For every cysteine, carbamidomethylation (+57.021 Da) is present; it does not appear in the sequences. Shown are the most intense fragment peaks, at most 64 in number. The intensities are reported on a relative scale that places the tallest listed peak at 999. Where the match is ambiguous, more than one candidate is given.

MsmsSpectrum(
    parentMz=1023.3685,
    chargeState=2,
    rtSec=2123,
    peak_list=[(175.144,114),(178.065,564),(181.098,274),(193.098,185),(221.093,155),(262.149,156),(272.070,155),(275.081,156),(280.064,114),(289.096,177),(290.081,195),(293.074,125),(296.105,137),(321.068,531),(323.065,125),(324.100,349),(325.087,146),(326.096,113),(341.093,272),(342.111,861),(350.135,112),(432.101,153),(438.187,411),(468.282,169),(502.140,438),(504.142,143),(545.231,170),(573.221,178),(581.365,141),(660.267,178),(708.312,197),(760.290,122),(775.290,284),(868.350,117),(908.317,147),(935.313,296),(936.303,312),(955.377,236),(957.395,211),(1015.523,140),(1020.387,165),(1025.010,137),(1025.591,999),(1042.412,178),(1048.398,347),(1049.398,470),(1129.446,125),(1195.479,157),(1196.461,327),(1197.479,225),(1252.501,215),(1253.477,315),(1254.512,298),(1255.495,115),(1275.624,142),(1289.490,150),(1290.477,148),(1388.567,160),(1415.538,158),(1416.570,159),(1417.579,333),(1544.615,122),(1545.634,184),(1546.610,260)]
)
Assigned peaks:
* 342.11 = y2 +CY
* 502.14 = y3 +C
* 289.10 = b2 +CQ
* 573.22 = b4 +FH
* 660.27 = b5 +S
* 775.29 = b6 +D
* 935.31 = b7 +C
* 1048.40 = b8 +I
* 1195.48 = b9 +F
* 1252.50 = b10 +G
* 1415.54 = b11 +Y
* 1544.62 = b12 +E
* 324.10 = y2-H2O
* 272.07 = b2-NH3
* 545.23 = a4
* 350.14 = int(GYE)
Peptide call: CQFHSDCIFGYECCY - 0.99
PTMs: only the fixed ones
Molecular formula: C87H116N22O28S4
Share of listed intensity explained: 28%
Cleavages seen: 11 of 14
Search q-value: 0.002
Protein: WAP domain-containing protein (M3Z1Q0)
Location: 43-57
Precursor neutral mass: 2044.722 Da
Termini: one end was not made by the enzyme
Order not fixed by the main ion series: C1-Q2, F3-H4, C14-Y15

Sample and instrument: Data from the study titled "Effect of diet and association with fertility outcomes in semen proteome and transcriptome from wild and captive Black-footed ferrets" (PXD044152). The sample was obtained from Mustela nigripes. Recorded for this sample: material: semen (pooled by diet group); method: C18 nanoLC 60 min, Orbitrap Exploris 480, data-dependent acquisition. Protease for the digest: trypsin.